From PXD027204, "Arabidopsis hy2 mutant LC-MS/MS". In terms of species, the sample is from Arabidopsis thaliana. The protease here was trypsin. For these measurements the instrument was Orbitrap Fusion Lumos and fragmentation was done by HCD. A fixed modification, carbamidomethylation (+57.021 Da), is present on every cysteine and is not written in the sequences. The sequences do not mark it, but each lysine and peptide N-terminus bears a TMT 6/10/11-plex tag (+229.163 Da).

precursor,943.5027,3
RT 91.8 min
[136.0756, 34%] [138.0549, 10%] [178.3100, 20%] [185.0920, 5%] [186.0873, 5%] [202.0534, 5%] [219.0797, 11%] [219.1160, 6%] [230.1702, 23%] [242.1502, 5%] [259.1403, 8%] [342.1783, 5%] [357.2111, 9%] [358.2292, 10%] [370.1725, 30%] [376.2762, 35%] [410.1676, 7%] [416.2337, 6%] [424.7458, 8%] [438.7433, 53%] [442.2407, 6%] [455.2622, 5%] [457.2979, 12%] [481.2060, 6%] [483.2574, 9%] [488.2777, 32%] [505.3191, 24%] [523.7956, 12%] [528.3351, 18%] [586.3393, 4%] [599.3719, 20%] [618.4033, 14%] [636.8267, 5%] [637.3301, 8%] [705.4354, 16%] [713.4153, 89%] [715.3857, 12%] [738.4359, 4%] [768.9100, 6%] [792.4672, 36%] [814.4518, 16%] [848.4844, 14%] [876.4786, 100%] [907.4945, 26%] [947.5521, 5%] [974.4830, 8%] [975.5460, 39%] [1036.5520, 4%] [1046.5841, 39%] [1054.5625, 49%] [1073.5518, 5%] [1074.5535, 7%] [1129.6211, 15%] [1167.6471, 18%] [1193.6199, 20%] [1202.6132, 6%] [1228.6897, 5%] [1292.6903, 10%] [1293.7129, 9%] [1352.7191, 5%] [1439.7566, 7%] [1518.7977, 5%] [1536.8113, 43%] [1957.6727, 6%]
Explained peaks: 376.28: y1; 505.32: y2; 618.40: y3; 705.44: y4; 792.47: y5; 907.49: y6; 1054.56: y7; 1167.65: y8; 1352.72: y10; 1439.76: y11; 1536.81: y12; 768.91: y12^2; 358.23: b1; 457.30: b2; 528.34: b3; 599.37: b4; 713.42: b5; 876.48: b6; 975.55: b7; 1046.58: b8; 1193.62: b9; 1292.69: b10; 1036.55: y7-18; 1518.80: y12-18; 1129.62: b9-64; 1228.69: b10-64; 848.48: a6; 947.55: a7; 185.09: int(PS); 186.09: int(AN); 219.08: int(AM[Oxidation]); 242.15: int(QI); 370.17: int(PSGQ); 483.26: int(PSGQI); 136.08: Y immonium; 230.17: tag ion
Best hit: QVAANYVAM[Oxidation]VPSGQIFDSSLEK [0.99]
PTMs: oxidation on M9; Mass error: +1.1 ppm; Explained intensity: 74%; Backbone bonds with an ion: 20 of 21; Precursor neutral mass: 2827.486 Da